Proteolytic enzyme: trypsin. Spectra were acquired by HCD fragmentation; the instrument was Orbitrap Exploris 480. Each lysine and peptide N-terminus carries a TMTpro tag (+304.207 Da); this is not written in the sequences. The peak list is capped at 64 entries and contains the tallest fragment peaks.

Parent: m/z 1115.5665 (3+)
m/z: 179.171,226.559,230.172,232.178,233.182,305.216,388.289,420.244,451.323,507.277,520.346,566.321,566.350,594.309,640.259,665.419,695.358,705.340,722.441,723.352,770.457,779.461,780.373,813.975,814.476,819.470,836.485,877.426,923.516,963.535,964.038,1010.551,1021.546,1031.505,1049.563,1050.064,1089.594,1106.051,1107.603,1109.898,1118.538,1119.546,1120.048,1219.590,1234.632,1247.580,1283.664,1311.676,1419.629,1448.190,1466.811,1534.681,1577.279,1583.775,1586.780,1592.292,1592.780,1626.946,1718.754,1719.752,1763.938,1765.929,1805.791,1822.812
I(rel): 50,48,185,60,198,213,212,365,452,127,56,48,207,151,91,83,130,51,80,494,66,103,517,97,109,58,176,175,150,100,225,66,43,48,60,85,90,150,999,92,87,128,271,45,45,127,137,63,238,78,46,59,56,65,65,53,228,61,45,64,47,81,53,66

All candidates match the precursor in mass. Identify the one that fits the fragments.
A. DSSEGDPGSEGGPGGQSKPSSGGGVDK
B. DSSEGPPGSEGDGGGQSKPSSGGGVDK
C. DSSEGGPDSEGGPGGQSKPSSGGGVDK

B fits best. b and y ions matched to peaks: 21 for A, 29 for B and 21 for C.

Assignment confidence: firm
Marked peaks:
mz,ion
1107.60,y9+
780.37,b5+
723.35,b4+
451.32,y1+
420.24,b1+
1120.05,b18++ isotope
1419.63,b12+
964.04,y15++ isotope
305.22,cleaved tag
566.35,y2+
836.49,y6+
877.43,b6+
594.31,b3+
923.52,y7+
695.36,a4+
1119.55,b18++
507.28,b2+
1247.58,b10+
814.48,y11++ isotope
779.46,y5+
963.54,y15++
813.98,y11++
1109.90,parent-NH3+++
1089.59,y9-H2O+
1118.54,b9+
1050.06,y17++ isotope
665.42,y3+
722.44,y4+
1010.55,y8+
770.46,y10++
1719.75,b16+ isotope
1311.68,y23++
1626.95,y11+
1049.56,y17++
520.35,int(SK)
1805.79,b17+
705.34,b4-H2O+
1031.51,b8+
1234.63,y21++
1219.59,a10+
1718.75,b16+